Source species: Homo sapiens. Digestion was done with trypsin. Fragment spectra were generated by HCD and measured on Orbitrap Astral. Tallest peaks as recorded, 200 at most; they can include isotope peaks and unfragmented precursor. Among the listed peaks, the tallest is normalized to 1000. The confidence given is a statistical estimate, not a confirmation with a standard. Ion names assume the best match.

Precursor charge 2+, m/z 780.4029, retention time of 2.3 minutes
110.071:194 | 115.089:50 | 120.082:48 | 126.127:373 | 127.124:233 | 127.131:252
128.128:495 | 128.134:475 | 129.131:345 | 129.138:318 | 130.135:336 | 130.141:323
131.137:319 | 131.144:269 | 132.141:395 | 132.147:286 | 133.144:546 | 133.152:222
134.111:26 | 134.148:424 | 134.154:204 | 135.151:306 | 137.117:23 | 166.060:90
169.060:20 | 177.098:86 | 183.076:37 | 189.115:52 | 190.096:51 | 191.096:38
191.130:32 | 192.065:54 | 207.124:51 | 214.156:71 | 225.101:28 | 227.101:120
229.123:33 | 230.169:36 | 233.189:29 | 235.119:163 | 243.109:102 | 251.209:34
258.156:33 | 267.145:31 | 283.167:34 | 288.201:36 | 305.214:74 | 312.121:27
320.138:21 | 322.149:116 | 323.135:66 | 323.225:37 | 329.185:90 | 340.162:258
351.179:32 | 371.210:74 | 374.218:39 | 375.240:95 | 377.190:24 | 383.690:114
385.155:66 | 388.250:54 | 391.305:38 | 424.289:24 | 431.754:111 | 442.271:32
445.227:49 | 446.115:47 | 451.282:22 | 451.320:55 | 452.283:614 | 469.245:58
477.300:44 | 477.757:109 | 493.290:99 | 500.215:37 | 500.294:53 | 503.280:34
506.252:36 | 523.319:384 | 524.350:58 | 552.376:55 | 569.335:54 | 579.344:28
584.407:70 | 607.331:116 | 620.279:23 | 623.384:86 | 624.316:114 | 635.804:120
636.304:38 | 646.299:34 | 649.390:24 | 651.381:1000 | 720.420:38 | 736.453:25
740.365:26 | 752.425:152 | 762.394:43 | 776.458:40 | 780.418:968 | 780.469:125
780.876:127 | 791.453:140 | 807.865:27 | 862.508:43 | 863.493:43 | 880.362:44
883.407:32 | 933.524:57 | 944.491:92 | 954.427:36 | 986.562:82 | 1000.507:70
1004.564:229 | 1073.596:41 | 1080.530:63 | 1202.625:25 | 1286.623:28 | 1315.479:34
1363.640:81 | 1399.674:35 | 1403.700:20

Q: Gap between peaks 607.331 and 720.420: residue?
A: A residue mass of 113.084, that of leucine or isoleucine (L/I), matches the observed gap of 113.089.

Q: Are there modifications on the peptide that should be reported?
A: The answer is yes: a TMTpro tag on the N-terminus.

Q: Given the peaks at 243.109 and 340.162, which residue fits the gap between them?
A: The spacing of 97.053 matches proline (P), whose residue mass is 97.053.

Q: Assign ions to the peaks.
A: 243.11 (y2 +HS) | 340.16 (y3 +P) | 493.29 (b2 +[+304.2071]-ST) | 607.33 (b3 +N) | 720.42 (b4 +I) | 791.45 (b5 +A) | 862.51 (b6 +A) | 933.52 (b7 +A) | 1004.56 (b8 +A) | 225.10 (y2-H2O) | 322.15 (y3-H2O) | 986.56 (b8-H2O) | 1073.60 (b9-H2O) | 1202.63 (b10-H2O) | 579.34 (a3) | 110.07 (imm H) | 305.21 (cleaved tag) | 126.13 (reporter ion) | 127.12 (reporter ion) | 127.13 (reporter ion) | 128.13 (reporter ion) | 128.13 (reporter ion) | 129.13 (reporter ion) | 129.14 (reporter ion) | 130.14 (reporter ion) | 130.14 (reporter ion) | 131.14 (reporter ion) | 131.14 (reporter ion) | 132.14 (reporter ion) | 132.15 (reporter ion) | 133.14 (reporter ion) | 133.15 (reporter ion) | 134.15 (reporter ion) | 134.15 (reporter ion) | 135.15 (reporter ion)

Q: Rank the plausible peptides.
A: [+304.2071]-STNIAAAASEPHS - 99%